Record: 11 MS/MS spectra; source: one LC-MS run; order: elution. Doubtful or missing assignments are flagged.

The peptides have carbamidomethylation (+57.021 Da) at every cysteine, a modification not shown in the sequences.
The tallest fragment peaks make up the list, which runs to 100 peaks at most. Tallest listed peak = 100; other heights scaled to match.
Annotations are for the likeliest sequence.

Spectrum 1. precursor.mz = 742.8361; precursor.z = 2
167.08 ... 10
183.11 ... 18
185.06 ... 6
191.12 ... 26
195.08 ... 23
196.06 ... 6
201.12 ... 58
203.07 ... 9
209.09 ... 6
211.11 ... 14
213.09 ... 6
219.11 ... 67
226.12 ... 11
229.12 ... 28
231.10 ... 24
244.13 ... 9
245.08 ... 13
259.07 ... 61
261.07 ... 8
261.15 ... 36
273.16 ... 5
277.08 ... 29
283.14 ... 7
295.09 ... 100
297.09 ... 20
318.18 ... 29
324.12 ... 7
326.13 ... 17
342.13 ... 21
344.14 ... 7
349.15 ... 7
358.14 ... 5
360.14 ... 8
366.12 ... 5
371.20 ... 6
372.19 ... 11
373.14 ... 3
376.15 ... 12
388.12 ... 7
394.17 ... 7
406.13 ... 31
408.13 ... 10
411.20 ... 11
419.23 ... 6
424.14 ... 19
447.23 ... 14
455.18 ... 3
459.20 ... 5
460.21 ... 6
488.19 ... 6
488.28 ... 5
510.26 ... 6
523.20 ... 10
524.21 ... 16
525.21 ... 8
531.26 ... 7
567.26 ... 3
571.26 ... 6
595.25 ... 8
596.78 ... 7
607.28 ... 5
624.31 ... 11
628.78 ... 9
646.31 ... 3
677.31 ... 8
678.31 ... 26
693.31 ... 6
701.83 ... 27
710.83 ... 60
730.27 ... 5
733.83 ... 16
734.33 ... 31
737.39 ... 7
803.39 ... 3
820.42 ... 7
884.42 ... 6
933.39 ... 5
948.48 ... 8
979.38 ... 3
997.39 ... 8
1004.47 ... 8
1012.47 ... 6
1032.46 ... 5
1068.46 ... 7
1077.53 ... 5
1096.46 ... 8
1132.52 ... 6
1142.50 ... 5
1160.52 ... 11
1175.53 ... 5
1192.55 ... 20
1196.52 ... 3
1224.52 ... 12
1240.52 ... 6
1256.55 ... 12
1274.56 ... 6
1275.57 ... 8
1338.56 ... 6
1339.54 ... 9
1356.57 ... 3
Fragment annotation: -
Possible peptides: none found

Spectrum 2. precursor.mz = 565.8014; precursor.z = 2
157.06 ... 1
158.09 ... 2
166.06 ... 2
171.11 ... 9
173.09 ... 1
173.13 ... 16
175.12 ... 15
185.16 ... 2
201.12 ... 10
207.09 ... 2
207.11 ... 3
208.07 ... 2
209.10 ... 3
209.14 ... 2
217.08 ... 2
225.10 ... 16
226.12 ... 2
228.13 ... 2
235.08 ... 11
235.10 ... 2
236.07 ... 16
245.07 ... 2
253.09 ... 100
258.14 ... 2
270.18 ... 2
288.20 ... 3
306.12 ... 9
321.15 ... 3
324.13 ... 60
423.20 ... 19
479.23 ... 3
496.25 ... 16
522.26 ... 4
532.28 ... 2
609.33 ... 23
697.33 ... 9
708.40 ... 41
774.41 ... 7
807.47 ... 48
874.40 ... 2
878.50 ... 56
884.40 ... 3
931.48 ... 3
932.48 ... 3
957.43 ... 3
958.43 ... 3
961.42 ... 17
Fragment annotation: -
Possible peptides: no confident match

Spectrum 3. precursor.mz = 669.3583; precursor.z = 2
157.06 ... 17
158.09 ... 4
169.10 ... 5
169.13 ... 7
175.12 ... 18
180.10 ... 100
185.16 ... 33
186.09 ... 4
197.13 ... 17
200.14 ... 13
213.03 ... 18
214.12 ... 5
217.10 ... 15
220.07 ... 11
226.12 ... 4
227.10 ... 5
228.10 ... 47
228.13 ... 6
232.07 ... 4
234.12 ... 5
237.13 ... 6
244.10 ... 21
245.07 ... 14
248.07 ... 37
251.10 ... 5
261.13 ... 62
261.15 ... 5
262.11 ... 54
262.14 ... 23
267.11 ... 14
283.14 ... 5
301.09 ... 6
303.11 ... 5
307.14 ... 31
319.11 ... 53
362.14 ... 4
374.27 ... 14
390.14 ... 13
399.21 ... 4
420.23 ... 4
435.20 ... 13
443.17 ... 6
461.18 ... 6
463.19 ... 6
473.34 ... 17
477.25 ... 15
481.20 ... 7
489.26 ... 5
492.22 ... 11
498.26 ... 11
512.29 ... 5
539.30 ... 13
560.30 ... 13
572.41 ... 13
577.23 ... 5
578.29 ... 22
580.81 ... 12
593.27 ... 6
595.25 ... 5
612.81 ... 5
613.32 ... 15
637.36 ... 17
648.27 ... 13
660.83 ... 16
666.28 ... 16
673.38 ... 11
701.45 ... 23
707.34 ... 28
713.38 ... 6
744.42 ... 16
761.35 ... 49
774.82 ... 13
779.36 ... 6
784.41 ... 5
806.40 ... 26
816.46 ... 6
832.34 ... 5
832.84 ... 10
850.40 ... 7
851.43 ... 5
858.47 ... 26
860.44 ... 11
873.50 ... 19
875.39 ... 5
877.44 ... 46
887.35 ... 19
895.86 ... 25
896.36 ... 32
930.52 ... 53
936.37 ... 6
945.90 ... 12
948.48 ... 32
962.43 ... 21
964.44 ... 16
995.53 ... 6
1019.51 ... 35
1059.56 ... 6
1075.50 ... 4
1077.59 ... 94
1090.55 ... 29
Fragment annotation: y4 (473.34), y5 +V (572.41), y6 +E (701.45), y8 +GD (873.50), y9 +G (930.52), y10 +F (1077.59), y10^2+ (539.30), y11^2+ +M(+15.99) (612.81), b2 +IM(+15.99) (261.13), y2-18 (200.14), y11-64^2+ (580.81), b2-64 (197.13), precursor-64^2+ (637.36)
Possible peptides:
1) IM(+15.99)FGGDEVLK(+14.02)AK - 0.85

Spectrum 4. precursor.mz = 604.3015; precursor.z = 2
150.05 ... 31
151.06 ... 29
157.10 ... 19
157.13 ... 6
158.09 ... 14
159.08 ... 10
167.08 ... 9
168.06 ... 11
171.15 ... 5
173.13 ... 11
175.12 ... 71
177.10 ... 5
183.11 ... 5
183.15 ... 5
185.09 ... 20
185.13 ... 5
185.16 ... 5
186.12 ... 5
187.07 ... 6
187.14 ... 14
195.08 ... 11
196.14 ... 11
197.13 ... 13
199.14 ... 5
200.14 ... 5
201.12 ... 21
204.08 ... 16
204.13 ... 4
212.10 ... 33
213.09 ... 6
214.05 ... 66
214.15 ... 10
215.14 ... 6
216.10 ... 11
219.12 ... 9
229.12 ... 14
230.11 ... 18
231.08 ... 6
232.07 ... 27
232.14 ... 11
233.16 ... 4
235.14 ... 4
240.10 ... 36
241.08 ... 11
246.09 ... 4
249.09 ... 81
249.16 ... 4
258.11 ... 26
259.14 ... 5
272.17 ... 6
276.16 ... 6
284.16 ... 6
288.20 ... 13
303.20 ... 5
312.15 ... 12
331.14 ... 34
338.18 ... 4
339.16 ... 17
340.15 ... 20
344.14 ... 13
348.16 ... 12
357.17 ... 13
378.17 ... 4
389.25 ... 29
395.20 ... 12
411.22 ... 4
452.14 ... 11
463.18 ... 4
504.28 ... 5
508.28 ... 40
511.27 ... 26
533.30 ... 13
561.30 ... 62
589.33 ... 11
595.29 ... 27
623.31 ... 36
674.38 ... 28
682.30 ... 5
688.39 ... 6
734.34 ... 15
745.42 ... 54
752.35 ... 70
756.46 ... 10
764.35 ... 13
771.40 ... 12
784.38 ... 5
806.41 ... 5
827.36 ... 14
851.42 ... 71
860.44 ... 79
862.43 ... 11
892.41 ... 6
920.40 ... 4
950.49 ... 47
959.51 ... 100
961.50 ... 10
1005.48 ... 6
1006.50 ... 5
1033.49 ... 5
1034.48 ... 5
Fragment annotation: -
Possible peptides: unassigned

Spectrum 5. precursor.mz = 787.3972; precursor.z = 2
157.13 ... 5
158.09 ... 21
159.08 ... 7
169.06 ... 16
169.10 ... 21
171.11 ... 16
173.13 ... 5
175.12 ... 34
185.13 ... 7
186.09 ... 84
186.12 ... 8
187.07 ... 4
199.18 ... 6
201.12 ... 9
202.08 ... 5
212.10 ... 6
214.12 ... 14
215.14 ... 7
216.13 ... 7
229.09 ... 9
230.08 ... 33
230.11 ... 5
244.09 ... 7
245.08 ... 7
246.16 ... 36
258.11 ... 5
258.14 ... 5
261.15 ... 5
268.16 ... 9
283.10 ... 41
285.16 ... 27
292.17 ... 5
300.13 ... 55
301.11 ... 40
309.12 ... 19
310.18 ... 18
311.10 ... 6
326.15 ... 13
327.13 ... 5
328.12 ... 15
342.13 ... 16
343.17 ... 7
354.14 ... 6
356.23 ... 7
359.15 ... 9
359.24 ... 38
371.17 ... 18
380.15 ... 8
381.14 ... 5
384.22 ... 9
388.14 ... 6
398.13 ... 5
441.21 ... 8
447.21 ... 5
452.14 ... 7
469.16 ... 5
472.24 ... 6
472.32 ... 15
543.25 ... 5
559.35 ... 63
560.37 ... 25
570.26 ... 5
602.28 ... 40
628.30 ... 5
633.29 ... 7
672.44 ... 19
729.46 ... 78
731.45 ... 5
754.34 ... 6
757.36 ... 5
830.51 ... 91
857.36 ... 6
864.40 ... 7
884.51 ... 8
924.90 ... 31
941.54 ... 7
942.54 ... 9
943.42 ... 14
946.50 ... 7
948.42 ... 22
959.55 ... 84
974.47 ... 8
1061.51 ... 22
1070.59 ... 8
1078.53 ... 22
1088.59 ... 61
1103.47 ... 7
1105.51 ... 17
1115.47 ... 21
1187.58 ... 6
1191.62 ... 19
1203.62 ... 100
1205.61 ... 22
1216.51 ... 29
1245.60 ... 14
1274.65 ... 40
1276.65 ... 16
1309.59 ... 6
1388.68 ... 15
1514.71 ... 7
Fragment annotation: -
Possible peptides: no confident match

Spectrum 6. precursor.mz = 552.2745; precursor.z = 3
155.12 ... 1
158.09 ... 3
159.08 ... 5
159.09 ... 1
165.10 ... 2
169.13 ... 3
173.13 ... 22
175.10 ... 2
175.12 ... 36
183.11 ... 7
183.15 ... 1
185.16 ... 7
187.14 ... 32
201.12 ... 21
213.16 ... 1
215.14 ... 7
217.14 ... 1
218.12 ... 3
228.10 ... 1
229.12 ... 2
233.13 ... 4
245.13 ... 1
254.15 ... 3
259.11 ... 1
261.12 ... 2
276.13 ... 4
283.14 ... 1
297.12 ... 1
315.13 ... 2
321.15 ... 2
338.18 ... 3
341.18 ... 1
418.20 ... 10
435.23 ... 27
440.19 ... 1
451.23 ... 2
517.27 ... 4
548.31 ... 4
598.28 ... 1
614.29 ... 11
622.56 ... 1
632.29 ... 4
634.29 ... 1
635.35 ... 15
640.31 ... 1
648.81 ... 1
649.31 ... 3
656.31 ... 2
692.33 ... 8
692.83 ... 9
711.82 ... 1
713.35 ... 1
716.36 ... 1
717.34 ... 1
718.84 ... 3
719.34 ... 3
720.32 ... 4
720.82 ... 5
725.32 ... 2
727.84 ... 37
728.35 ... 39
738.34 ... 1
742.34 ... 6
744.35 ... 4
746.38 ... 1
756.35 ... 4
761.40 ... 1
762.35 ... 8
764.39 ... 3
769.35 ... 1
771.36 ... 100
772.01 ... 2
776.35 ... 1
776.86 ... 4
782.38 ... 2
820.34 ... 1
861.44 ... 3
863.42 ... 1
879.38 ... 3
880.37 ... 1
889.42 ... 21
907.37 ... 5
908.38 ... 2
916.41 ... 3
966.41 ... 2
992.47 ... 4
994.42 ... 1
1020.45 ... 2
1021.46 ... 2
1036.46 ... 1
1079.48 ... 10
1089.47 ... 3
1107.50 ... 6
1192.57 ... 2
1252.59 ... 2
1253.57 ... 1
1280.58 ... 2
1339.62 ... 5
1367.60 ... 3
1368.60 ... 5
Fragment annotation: -
Possible peptides: not identified

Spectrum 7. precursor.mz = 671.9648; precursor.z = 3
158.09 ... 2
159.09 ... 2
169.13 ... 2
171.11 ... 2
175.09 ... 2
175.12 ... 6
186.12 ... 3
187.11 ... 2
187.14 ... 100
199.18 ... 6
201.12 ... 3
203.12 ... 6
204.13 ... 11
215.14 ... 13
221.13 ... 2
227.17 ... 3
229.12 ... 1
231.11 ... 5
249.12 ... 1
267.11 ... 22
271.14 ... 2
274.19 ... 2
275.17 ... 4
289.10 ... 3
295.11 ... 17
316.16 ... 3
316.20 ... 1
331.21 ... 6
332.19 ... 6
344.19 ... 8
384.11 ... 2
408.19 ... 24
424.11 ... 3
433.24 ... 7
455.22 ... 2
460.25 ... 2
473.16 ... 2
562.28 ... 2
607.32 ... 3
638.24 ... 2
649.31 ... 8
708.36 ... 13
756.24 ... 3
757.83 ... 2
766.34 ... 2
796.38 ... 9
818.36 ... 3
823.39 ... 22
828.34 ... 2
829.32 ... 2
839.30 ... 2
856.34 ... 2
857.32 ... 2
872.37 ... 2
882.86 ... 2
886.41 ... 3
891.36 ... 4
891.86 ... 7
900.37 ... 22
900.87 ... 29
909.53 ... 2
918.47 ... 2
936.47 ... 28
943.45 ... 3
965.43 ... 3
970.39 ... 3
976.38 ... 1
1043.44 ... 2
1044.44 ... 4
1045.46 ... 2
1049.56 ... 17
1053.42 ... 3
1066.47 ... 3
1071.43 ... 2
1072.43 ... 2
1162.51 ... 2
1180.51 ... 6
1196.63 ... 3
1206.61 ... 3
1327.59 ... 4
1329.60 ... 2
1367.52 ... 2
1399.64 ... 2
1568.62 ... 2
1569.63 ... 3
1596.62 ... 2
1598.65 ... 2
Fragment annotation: -
Possible peptides: unknown

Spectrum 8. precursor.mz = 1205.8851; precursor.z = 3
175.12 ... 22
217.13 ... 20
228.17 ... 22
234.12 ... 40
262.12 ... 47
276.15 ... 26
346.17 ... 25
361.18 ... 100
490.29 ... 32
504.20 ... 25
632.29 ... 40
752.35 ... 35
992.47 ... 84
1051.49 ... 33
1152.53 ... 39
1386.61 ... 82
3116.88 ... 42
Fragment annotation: y2 +EK (276.15), y4 +TL (490.29), y6 +M(+15.99)D (752.35), y9 +DAL (1051.49), b2 +NF (262.12), b3 +V (361.18), b8 (992.47), a2 (234.12), int VK (228.17), int PFT (346.17)
Possible peptides:
1) NFVKPDQYPFTSAAGLEYDSGNYDALM(+15.99)DTLEK - 0.60

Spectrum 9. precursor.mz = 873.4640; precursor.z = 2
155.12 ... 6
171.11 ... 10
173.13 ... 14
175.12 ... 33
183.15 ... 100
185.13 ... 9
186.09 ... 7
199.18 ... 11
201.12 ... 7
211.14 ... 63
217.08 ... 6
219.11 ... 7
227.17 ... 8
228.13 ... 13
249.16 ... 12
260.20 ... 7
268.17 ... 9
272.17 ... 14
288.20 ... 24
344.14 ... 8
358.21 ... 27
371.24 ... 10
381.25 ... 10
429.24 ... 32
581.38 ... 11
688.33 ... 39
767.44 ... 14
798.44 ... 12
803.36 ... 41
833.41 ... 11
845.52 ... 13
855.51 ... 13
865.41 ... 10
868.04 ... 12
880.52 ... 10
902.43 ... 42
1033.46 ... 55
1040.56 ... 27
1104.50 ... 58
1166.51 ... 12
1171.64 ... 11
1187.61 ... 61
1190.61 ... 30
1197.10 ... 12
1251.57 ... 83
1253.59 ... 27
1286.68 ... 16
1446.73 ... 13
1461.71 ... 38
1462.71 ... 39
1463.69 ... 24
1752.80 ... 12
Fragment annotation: y1 +R (175.12), y6 (688.33), y7 +D (803.36), y8 +V (902.43), y9 +M (1033.46), y10 +A (1104.50), y11 +F (1251.57), y13 +PI (1461.71), b2 +LG (171.11), b4 +IP (381.25), int GIP (268.17), int PIF (358.21), int PIFA (429.24), y13 isotope (1462.71)
Possible peptides:
1) LGIPIFAMVDTNANP(+15.99)R picked at isotope +1 - 0.90

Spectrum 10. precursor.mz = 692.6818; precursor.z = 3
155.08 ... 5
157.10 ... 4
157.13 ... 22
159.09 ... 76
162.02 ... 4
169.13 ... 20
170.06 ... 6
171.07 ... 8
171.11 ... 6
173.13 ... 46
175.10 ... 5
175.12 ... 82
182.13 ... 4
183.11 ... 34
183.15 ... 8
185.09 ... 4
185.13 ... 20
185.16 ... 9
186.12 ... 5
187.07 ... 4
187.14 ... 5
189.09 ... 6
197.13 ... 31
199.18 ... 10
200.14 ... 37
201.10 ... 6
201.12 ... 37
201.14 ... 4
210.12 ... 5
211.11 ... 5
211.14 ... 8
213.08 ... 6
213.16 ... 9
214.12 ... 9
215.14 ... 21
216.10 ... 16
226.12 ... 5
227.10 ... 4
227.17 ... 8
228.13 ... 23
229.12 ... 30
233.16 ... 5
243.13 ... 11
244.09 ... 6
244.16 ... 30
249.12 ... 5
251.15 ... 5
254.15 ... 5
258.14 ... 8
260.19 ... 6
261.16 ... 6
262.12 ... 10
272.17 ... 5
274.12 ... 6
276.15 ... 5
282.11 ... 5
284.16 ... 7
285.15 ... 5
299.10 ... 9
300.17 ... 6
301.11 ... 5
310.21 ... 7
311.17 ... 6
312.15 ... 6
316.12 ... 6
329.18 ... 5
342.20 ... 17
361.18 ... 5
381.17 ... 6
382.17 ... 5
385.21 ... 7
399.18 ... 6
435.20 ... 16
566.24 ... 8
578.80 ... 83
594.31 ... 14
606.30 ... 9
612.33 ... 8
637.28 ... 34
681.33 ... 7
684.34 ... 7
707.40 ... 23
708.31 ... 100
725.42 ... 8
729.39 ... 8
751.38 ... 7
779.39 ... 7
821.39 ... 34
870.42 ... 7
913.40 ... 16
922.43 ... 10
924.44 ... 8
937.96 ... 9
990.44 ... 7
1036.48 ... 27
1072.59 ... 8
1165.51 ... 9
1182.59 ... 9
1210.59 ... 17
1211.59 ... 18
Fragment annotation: -
Possible peptides: unassigned

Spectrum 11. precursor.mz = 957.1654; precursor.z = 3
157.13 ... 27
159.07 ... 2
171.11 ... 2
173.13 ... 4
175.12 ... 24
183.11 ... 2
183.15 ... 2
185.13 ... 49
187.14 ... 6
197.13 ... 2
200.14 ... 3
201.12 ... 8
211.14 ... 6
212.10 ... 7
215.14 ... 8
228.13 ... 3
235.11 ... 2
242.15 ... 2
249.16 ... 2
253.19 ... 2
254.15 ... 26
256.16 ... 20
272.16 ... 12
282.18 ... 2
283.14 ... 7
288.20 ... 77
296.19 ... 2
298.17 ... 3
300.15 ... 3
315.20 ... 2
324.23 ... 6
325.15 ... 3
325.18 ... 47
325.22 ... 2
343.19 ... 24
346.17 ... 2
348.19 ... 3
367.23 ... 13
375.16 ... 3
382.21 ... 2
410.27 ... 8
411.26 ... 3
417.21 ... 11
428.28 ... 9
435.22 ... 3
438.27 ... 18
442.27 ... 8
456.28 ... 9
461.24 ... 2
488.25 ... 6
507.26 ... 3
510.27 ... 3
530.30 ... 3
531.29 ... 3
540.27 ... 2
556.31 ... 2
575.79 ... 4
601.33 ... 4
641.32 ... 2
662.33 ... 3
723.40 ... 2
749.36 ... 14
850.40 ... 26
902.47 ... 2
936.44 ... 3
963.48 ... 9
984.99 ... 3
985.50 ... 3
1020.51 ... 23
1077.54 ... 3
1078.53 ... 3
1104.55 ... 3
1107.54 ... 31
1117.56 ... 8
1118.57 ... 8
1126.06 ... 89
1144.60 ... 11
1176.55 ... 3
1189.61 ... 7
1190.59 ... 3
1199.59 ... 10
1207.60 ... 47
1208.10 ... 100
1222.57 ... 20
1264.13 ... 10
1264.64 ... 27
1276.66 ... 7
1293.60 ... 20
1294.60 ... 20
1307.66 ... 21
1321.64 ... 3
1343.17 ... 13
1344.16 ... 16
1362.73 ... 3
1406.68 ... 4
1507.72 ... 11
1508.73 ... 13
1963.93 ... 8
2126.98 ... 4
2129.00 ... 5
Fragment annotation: -
Possible peptides: unidentified

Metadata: The protease used was trypsin. Source instrument: Q Exactive.